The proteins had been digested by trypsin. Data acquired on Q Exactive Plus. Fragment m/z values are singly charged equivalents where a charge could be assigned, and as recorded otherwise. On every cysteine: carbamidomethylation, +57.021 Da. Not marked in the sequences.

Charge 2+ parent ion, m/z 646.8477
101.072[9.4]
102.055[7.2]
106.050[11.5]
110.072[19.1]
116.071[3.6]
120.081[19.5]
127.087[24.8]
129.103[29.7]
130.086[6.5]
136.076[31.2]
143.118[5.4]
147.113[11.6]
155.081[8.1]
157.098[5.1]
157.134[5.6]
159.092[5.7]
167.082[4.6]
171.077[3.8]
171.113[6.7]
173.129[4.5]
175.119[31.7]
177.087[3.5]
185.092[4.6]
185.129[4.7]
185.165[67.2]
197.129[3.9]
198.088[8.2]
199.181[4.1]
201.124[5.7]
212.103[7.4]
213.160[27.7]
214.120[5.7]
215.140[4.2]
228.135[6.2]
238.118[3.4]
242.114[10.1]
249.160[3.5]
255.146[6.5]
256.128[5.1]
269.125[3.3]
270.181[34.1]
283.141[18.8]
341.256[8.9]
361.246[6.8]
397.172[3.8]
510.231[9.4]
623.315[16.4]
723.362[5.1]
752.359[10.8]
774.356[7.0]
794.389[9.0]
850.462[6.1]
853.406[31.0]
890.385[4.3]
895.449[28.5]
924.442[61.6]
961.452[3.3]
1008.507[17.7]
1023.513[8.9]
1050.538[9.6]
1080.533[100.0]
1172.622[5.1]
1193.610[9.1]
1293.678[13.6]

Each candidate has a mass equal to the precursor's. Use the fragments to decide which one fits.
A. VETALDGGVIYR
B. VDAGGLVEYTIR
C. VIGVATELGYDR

C
Per candidate, the matched b and y ions number 2 for A, 2 for B and 11 for C.

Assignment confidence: 99%
Peaks accounted for:
E immonium 102.055
int GV-CO 129.103
Y immonium 136.076
int IG-CO 143.118
int GV 157.098
int IG 171.113
y1 175.119
a2 185.165
b2 213.160
int GVA 228.135
b3 270.181
y4 510.231
y5 623.315
y6 752.359
y7 853.406
y8 924.442
y9 1023.513
y10 1080.533
y11 1193.610